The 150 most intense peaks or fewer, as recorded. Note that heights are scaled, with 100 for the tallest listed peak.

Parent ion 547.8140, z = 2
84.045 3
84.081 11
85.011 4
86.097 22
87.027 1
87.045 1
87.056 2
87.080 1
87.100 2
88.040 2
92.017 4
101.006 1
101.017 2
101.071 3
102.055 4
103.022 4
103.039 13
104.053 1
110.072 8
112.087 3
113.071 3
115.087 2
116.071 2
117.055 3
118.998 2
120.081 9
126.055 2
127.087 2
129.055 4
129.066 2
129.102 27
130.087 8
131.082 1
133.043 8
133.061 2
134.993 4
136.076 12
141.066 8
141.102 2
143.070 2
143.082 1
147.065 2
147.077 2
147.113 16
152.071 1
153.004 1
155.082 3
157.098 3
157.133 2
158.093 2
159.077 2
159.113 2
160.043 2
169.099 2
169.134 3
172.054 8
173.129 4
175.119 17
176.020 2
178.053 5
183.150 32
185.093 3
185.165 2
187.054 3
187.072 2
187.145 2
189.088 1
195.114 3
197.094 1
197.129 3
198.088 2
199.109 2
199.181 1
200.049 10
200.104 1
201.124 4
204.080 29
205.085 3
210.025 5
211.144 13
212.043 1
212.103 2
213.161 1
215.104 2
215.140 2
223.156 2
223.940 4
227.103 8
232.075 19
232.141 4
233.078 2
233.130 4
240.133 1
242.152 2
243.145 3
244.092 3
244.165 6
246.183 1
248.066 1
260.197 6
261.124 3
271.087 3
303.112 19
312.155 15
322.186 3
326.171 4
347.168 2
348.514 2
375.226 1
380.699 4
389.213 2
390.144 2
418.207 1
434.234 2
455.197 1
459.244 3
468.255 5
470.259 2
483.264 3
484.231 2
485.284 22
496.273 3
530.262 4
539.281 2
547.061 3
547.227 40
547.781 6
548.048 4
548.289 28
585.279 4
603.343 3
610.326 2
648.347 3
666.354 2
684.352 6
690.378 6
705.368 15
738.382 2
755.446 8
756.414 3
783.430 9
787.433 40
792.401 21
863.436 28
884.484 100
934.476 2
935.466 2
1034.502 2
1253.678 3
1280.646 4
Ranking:
1. PLPPSTLNQK - near certain
Calculated monoisotopic mass: 1093.6132 Da | Error: +0.3 ppm | Taxon: Saccharomyces cerevisiae
What each peak is:
imm Q-NH3 84.045
imm K-NH3 84.081
imm L/I 86.097
imm N 87.056
imm Q 101.071
y1-H2O+ 129.102
y1-NH3+ 130.087
y1+ 147.113
a2+ 183.150
b2+ 211.144
y3+ 389.213
y8-NH3++ 434.234
internal-PPSTL 496.273
y5+ 603.343
y6+ 690.378
y7+ 787.433
y8+ 884.484

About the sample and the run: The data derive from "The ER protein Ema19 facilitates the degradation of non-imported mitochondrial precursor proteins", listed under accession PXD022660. Species in the dataset: Chlamydomonas reinhardtii and Saccharomyces cerevisiae. Sample conditions: material: cell lysate; medium: full medium with 2% glucose; extract: GFP-Trap co-immunoprecipitation, on-bead tryptic digest. Enzymatic digestion was performed using trypsin. Run on Q Exactive HF. The peak lists were processed by MaxQuant, which moves fragments of known charge to their 1+ m/z.